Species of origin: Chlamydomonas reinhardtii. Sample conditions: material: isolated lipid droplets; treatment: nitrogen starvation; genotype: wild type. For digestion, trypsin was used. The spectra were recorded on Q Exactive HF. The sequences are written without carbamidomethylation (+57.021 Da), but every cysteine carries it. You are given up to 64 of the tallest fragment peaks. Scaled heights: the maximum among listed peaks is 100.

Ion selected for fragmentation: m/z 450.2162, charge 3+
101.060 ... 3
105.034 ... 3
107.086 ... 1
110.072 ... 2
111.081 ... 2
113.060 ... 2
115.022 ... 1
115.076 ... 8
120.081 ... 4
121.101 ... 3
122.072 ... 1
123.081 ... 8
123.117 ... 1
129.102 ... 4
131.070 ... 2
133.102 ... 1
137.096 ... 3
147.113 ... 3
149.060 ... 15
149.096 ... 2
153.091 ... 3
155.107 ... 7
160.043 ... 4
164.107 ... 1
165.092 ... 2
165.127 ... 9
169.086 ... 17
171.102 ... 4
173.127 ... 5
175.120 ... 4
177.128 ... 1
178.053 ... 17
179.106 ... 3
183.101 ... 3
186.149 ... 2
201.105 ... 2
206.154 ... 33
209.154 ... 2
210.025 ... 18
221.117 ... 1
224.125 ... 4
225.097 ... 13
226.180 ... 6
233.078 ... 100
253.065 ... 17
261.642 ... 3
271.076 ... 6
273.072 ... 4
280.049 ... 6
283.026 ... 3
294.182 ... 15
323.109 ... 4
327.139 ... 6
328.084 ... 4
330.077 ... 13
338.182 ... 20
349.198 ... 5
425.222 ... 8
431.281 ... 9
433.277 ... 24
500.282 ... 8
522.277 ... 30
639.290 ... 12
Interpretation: SHIWDTSPMFK
Confidence in the match: very strong
Lower-ranked matches: none in contention
Modified residues: none; Matched intensity: 22%; Cleavages seen: 7 of 10; From protein: Uncharacterized protein (CHLRE_16g685400v5, A8ISA5)
Ions assigned:
147.11 y1+
294.18 y2+
425.22 y3+
522.28 y4+
261.64 y4++
225.10 b2+
338.18 b3+
639.29 b5+
129.10 y1-H2O+
110.07 imm(H)
120.08 imm(F)